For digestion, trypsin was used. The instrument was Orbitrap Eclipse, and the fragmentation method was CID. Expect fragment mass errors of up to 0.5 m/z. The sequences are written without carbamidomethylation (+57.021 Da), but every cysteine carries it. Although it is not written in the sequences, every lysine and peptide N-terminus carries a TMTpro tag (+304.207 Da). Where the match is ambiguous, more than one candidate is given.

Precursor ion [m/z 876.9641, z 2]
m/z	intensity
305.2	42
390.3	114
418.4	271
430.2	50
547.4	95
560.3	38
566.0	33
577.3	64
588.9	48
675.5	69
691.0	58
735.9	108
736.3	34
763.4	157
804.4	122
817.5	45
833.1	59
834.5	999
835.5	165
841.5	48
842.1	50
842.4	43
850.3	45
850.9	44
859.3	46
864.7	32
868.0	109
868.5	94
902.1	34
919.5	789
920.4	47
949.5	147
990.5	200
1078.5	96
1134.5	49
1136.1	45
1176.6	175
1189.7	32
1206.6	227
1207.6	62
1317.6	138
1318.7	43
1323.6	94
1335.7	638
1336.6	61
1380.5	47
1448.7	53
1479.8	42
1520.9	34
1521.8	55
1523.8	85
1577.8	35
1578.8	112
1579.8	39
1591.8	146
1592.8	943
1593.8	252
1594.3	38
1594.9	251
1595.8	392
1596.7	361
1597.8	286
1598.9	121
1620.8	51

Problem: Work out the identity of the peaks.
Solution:
- y4, 430.2
- y5, 577.3
- y6, 763.4
- y7, 834.5
- y8, 949.5
- y9, 1078.5
- y10, 1206.6
- y11, 1335.7
- b1, 418.4
- b2, 547.4
- b3, 675.5
- b4, 804.4
- b5, 919.5
- b6, 990.5
- b7, 1176.6
- b8, 1323.6
- b10, 1479.8
- b11, 1578.8
- y5-NH3, 560.3
- y7-NH3, 817.5
- y11-H2O, 1317.6
- a1, 390.3
- prec-H2O++, 868.0
- y7 isotope, 835.5
- b5 isotope, 920.4
- y10 isotope, 1207.6
- y11 isotope, 1336.6
- b11 isotope, 1579.8

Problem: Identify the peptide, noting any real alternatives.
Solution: IEQEDAWFGVVR
ID confidence: near certain, 99%

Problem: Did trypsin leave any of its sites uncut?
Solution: Missed cleavages: none.

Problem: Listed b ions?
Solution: b1, b2, b3, b4, b5, b6, b7, b8, b10 and b11.